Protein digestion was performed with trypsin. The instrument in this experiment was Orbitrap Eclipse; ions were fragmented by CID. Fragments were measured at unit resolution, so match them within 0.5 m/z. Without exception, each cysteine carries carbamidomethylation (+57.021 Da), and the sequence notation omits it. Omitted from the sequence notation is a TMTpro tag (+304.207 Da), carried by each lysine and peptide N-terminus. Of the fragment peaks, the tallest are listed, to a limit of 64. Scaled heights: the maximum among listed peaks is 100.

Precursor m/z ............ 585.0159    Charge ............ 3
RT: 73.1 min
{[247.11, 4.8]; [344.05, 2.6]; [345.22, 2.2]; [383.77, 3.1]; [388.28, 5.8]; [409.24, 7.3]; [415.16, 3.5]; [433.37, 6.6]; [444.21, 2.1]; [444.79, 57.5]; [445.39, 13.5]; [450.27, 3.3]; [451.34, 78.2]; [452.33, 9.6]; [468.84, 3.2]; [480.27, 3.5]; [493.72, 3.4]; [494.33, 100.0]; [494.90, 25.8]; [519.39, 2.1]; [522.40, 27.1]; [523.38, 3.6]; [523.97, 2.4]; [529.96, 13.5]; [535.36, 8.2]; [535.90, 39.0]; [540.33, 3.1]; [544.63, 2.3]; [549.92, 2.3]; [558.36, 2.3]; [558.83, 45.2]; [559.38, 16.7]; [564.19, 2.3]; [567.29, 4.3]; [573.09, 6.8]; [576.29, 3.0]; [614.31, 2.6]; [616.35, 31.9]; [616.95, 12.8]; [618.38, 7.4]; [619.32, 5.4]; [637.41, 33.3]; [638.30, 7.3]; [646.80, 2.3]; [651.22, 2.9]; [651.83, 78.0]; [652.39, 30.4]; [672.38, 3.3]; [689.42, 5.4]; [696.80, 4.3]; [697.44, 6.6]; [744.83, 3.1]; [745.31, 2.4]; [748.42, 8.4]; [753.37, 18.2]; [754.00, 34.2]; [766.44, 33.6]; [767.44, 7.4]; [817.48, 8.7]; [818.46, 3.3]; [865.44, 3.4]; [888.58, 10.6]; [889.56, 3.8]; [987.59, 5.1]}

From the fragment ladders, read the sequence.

The precursor, m/z 585.0159 with charge state 3+, has neutral mass 1752.026 Da.

In the y series, reading runs from the C-terminus and begins at water plus a proton (19.018):
y1 451.34: +432.32 = K(+304.21)
y2 522.40: +71.06 = A
y3 637.41: +115.01 = D
y4 766.44: +129.03 = E
y5 865.44: +99.00 = V
Remainder from the last y ion to MH+: 887.59 = a gap, left open

b series, N-terminal end first, starting from the mass of a proton (1.007):
b2 519.39: +518.38 = a gap consistent with D + V, or L/I + T, after taking off the terminal +304.21
b4 689.42: +170.03 = a gap consistent with A + V, or G + L/I
b5 817.48: +128.06 = Q
b6 888.58: +71.10 = A
b7 987.59: +99.01 = V

Putting the steps together: [518.38 Da][170.03 Da]QAVEDAK. This is not a full sequence.

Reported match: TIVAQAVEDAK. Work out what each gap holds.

Gap 518.38 -> (tmtpro)-TI (518.339)
Gap 170.03 -> VA (170.106)
Peptide mass: 1752.028 Da (calculated).

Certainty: 0.99
Peak annotations: y1 (451.34), y2 (522.40), y3 (637.41), y4 (766.44), y4 2+ (383.77), y5 (865.44), y6 2+ (468.84), b2 (519.39), b4 (689.42), b5 (817.48), b5 2+ (409.24), b6 (888.58), b6 2+ (444.79), b7 (987.59), b7 2+ (494.33), b8 2+ (558.83), b9 2+ (616.35), b10 2+ (651.83), y4-H2O (748.42), y1 isotope (452.33), y2 isotope (523.38), y3 isotope (638.30), y4 isotope (767.44), b5 isotope (818.46), b6 isotope (889.56)